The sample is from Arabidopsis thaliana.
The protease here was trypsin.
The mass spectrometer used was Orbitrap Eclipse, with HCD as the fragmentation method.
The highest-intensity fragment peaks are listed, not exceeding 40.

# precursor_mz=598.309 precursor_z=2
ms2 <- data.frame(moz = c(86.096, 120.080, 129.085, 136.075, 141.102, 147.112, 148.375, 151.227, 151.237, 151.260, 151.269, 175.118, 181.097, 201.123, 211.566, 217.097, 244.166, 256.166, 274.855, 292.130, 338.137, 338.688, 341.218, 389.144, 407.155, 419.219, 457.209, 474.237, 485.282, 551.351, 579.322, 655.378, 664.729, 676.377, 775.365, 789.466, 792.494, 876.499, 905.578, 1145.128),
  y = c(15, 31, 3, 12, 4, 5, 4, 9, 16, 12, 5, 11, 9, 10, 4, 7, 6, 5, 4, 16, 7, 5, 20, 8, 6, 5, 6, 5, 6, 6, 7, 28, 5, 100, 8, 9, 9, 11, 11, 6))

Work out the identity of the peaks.
175.118 (y1); 579.322 (y5); 676.377 (y6); 338.688 (y6(2+)); 789.466 (y7); 876.499 (y8); 407.155 (b4); 389.144 (b4-18); 292.130 (a3); 201.123 (int SL); 86.096 (imm. L/I); 120.080 (imm. F); 136.075 (imm. Y)

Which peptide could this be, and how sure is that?
GDFSLPGAYLR, very strong

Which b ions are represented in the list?
b4.

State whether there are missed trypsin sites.
No missed sites.

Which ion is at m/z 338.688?
It is y6(2+) at m/z 338.688: the last 6 residues (PGAYLR), charge 2+.

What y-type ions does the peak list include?
y1, y5, y6, y7 and y8.